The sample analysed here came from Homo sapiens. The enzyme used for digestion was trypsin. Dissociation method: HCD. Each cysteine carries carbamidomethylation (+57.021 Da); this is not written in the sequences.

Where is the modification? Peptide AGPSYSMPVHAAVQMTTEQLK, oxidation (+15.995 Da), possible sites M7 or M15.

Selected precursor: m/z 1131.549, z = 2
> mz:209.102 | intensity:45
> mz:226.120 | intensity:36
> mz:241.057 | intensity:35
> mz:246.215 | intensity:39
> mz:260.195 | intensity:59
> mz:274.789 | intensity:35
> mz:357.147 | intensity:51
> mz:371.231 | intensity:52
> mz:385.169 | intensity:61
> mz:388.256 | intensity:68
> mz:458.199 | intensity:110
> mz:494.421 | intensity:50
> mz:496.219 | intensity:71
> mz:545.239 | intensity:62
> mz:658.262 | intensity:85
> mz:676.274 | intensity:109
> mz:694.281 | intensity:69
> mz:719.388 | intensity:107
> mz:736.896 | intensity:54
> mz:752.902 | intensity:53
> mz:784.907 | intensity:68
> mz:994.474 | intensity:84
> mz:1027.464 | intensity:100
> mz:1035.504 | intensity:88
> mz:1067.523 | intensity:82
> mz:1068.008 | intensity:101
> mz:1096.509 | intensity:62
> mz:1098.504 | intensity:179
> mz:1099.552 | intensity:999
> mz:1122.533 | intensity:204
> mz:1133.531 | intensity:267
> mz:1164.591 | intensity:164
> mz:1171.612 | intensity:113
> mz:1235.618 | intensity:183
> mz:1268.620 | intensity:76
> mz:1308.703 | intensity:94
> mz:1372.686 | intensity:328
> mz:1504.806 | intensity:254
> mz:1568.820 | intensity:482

M15 accounts for y11+ at 1235.618, y12+ at 1372.686 and y14+ at 1568.820, which M7 cannot do. The modification resides on M15; written in full, AGPSYSMPVHAAVQM[Oxidation]TTEQLK.

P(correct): 99%
Annotation: 260.20 -> y2+ +LK; 388.26 -> y3+ +Q; 719.39 -> y6+ +TTE; 994.47 -> y8+ +QM[Oxidation]; 1164.59 -> y10+ +AV; 1235.62 -> y11+ +A; 1372.69 -> y12+ +H; 1568.82 -> y14+ +PV; 784.91 -> y14++; 1067.52 -> y19++; 226.12 -> b3+ +AGP; 694.28 -> b7+; 1027.46 -> b10+ +PVH; 1098.50 -> b11+ +A; 1268.62 -> b13+ +AV; 371.23 -> y3-NH3+; 1504.81 -> y14-CH4SO+; 458.20 -> b5-H2O+; 545.24 -> b6-H2O+; 676.27 -> b7-H2O+; 1099.55 -> parent-CH4SO++; 1122.53 -> parent-H2O++; 209.10 -> int HA